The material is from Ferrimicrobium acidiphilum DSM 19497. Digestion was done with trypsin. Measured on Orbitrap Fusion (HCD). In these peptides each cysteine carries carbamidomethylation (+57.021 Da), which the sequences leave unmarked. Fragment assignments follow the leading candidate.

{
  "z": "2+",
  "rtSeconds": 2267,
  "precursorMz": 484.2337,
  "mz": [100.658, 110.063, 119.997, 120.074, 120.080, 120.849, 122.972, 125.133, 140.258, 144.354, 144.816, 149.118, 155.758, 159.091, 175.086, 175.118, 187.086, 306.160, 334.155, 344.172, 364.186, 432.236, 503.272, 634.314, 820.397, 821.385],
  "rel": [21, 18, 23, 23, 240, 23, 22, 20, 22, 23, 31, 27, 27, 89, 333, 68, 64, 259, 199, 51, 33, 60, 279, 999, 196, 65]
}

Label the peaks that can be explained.
| m/z | ion |
|---|---|
| 175.12 | y1 +R |
| 432.24 | y3 +AW |
| 503.27 | y4 +A |
| 634.31 | y5 +M |
| 820.40 | y6 +W |
| 334.16 | b2 +FW |
| 344.17 | y2-NH3 |
| 306.16 | a2 |
| 120.08 | imm F |
| 159.09 | imm W |

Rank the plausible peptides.
FWMAAWR
Conf.: high, 99%